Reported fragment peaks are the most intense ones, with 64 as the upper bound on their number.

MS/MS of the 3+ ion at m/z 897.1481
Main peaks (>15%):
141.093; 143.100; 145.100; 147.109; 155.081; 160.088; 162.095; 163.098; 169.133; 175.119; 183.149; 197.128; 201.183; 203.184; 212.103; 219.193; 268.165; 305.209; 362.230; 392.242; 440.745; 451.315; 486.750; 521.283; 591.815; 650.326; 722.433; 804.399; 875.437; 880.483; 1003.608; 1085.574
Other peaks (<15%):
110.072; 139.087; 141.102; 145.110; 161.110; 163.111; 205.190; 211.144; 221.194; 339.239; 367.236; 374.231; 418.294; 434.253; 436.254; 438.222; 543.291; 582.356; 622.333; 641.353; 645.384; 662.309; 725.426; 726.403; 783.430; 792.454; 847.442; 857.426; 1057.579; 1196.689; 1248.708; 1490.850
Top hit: [iTRAQ8plex]-SEEPGAPLPVAVGTAEPGGSMK[iTRAQ8plex], 99%
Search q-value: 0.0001
Precursor neutral mass: 2688.422 Da
Annotated peaks: 212.103 = internal PGG | 268.165 = internal PVA | 305.209 = intact tag | 392.242 = b1 | 436.254 = internal PGAPL | 440.745 = y6++ | 451.315 = y1 | 521.283 = b2 | 582.356 = y2 | 622.333 = a3 | 650.326 = b3 | 726.403 = y4 | 783.430 = y5 | 804.399 = b5 | 847.442 = a6 | 857.426 = b6-H2O | 875.437 = b6 | 880.483 = y6 | 1057.579 = a8 | 1085.574 = b8
Looks chimeric with: [iTRAQ8plex]-GPSVFPLAPSSK[iTRAQ8plex], 2+, precursor 898.03. Ions: 645.384 = b4 | 722.433 = y4 | 792.454 = b5 | 1003.608 = y7

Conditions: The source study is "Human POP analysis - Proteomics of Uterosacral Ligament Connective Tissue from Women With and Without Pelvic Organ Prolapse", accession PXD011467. Sample source (organism): Homo sapiens. Sample conditions: material: uterosacral ligament connective tissue. The protease here was trypsin. Acquisition instrument: Q Exactive.